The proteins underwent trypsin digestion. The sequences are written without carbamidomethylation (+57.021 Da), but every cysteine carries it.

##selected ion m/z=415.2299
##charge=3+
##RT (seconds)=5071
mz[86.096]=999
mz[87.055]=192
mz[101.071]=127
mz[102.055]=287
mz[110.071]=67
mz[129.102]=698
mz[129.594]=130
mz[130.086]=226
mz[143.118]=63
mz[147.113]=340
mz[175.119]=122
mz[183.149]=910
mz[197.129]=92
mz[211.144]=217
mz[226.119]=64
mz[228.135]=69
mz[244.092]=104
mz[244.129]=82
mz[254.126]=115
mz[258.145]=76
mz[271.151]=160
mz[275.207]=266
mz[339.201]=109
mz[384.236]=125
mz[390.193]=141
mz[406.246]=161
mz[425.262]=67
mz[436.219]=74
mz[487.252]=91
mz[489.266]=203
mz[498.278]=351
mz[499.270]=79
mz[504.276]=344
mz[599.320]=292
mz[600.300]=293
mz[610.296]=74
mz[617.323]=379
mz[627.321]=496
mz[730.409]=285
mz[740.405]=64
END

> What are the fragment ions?
* 86.096 = Imm-L/I
* 87.055 = a1
* 102.055 = Imm-E
* 129.102 = y1-H2O
* 129.594 = y2-NH3 2+
* 130.086 = y1-NH3
* 147.113 = y1
* 228.135 = int LN
* 244.092 = int NE
* 244.129 = y4-NH3 2+
* 254.126 = b2-NH3
* 271.151 = b2
* 275.207 = y2
* 384.236 = b3
* 487.252 = y4-NH3
* 498.278 = b4
* 504.276 = y4
* 610.296 = b5-NH3
* 627.321 = b5
* 740.405 = b6

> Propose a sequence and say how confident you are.
1) NRLNELNDKK 99%

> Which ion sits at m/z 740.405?
m/z 740.405 represents b6, namely the first 6 residues (NRLNEL), charge 1+.

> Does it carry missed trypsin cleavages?
The chain stayed uncut after R2 and K9, which makes 2.

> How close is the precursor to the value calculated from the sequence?
The mass error is -0.1 ppm, as the calculated m/z is 415.2300.